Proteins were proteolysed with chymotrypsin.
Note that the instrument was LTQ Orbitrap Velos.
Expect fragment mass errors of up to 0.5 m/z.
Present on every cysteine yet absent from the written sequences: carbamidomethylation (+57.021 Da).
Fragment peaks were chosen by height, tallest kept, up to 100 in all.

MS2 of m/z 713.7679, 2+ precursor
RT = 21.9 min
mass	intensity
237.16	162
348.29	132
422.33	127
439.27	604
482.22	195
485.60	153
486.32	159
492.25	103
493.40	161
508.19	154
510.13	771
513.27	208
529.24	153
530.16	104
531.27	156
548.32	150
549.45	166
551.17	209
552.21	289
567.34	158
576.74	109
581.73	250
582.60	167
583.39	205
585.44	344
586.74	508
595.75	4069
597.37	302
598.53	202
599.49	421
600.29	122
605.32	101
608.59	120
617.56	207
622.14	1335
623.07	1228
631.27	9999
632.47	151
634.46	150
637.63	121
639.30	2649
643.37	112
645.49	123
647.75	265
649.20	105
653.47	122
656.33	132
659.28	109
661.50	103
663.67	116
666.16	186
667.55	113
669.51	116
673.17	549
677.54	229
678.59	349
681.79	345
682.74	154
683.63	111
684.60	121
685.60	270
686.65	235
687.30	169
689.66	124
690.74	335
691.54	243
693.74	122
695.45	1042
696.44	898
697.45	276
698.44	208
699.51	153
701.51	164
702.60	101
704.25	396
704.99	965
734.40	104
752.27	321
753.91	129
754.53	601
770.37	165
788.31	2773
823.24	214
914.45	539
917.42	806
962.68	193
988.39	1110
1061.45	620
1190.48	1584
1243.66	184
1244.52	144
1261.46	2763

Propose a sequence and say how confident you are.
QFYAEDCM[Oxidation]EAF
Confidence: 0.99

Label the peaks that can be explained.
{"513.27": "y4", "673.17": "y5", "788.31": "y6", "917.42": "y7", "988.39": "y8", "439.27": "b3", "639.30": "b5", "914.45": "b7", "1061.45": "b8", "1190.48": "b9", "1261.46": "b10", "704.99": "parent-H2O(2+)"}

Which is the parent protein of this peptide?
Netrin-G2 (NTNG2, Q96CW9), residues 165 to 175.

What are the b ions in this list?
b3, b5, b7, b8, b9 and b10.